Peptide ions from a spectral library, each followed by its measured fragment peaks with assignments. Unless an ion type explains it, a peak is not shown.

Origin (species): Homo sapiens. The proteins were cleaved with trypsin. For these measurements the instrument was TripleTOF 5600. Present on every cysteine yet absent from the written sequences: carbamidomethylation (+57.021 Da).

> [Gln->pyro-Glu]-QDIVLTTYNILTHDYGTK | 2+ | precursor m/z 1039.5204
* 340.151  498 [b3]
* 411.222  543 [a4]
* 439.222  999 [b4]
* 467.227  332 [internal LTHD]
* 468.247  830 [y4]
* 583.270  498 [y5]
* 737.372  332 [b7-NH3]
* 763.874  332 [y13++]
* 821.386  501 [y7]
* 899.467  332 [b8-H2O]
* 934.469  670 [y8]
* 1161.609  332 [y10]
* 1408.697  664 [y12-NH3]
* 1425.683  377 [y12]
Posterior probability: 0.99

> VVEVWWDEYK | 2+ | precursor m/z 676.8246
* 171.147  782 [a2]
* 199.146  782 [b2]
* 310.173  397 [y2]
* 328.189  341 [b3]
* 421.211  220 [y3-H2O]
* 431.158  285 [internal WDE]
* 439.220  196 [y3]
* 554.242  518 [y4]
* 740.331  742 [y5]
* 926.407  999 [y6]
* 1025.486  361 [y7]
* 1154.532  616 [y8]
Posterior probability: 0.99

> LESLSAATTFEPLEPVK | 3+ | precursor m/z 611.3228
* 86.096  207 [L/I immonium]
* 120.080  295 [F immonium]
* 147.111  62 [y1]
* 215.137  261 [a2]
* 243.132  307 [b2]
* 312.156  85 [b3-H2O]
* 330.168  139 [b3]
* 341.710  176 [y6++]
* 343.236  452 [y3]
* 454.265  209 [y4-H2O]
* 536.309  76 [internal PLEPV]
* 585.352  121 [y5]
* 601.310  73 [b6]
* 654.351  85 [b7-H2O]
* 672.349  73 [b7]
* 682.417  999 [y6]
* 755.398  85 [b8-H2O]
* 773.409  133 [b8]
* 811.460  293 [y7]
* 958.527  209 [y8]
* 1059.580  86 [y9]
* 1160.626  89 [y10]
Posterior probability: 0.99

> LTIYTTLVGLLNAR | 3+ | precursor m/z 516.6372
* 86.097  81 [L/I immonium]
* 187.142  62 [a2]
* 215.137  59 [b2]
* 246.153  30 [y2]
* 310.210  82 [b3-H2O]
* 322.197  23 [y6++]
* 360.202  147 [y3]
* 371.734  30 [y7++]
* 456.255  39 [y4-NH3]
* 473.270  217 [b4-H2O]
* 473.286  272 [y4]
* 574.314  39 [b5-H2O]
* 586.367  77 [y5]
* 626.364  27 [y6-NH3]
* 643.391  999 [y6]
* 675.362  155 [b6-H2O]
* 693.387  39 [b6]
* 725.417  31 [y7-NH3]
* 742.468  248 [y7]
* 788.444  97 [b7-H2O]
* 806.479  42 [b7]
* 855.553  31 [y8]
* 944.556  24 [b9-H2O]
* 956.606  23 [y9]
* 962.559  46 [b9]
* 1057.633  55 [y10]
Posterior probability: 0.99